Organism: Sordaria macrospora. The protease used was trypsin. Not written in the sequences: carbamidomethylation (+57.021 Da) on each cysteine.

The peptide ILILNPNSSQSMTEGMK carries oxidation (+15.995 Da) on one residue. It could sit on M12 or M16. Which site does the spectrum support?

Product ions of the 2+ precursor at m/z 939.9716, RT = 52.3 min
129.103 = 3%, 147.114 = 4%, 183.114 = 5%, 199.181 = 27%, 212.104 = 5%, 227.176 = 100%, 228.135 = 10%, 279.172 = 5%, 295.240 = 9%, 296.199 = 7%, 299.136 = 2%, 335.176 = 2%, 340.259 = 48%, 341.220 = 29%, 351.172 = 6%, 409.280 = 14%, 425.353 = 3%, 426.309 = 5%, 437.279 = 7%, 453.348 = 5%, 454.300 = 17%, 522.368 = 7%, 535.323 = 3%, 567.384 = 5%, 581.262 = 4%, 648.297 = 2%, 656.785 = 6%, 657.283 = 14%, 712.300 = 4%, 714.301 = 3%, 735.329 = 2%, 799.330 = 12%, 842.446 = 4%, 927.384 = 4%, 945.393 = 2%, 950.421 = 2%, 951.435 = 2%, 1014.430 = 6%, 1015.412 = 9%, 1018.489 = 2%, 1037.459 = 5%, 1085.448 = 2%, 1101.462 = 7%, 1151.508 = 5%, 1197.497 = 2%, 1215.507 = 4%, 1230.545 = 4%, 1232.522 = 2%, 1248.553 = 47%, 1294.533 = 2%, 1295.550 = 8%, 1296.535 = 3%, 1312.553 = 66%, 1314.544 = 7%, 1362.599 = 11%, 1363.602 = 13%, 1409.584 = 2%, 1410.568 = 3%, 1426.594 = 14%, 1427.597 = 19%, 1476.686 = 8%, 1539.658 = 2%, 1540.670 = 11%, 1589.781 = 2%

Supporting ion data: y3 at 351.172 and y5 at 581.262. Fit: M16, not M12. It sits on M16: ILILNPNSSQSMTEGM[+15.9949]K.

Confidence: 95%
Peak labels:
| m/z | ion |
|---|---|
| 147.114 | y1 |
| 351.172 | y3 |
| 581.262 | y5 |
| 712.300 | y6 |
| 799.330 | y7 |
| 927.384 | y8 |
| 1014.430 | y9 |
| 1101.462 | y10 |
| 1215.507 | y11 |
| 1312.553 | y12 |
| 656.785 | y12^2 |
| 1426.594 | y13 |
| 1539.658 | y14 |
| 227.176 | b2 |
| 340.259 | b3 |
| 453.348 | b4 |
| 567.384 | b5 |
| 129.103 | y1-H2O |
| 950.421 | y9-CH4SO |
| 1037.459 | y10-CH4SO |
| 1151.508 | y11-CH4SO |
| 1197.497 | y11-H2O |
| 1248.553 | y12-CH4SO |
| 1294.533 | y12-H2O |
| 1295.550 | y12-NH3 |
| 1362.599 | y13-CH4SO |
| 1409.584 | y13-NH3 |
| 199.181 | a2 |
| 212.104 | int. NP |
| 228.135 | int. LN |
| 299.136 | int. PNS |
| 341.220 | int. ILN |
| 454.300 | int. LILN |
| 1363.602 | y13-CH4SO isotope |
| 1427.597 | y13 isotope |